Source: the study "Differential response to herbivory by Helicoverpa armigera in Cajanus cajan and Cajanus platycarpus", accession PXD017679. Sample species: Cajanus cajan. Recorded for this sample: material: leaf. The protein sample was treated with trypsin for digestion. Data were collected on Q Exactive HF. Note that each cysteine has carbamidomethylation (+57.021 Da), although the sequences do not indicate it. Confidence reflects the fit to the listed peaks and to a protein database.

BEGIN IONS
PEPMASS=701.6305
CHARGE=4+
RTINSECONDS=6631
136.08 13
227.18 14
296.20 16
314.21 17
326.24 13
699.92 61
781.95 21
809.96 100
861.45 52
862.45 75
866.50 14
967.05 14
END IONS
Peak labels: 809.96 is y15++ | 699.92 is y13++ | 296.20 is int. PVV | 866.50 is y16++ | 136.08 is Imm-Y
Proposed sequence: SETDALAIAAEIGYPVVVRPSYVLGGR
Certainty: toss-up
Observed mass: 2802.493 Da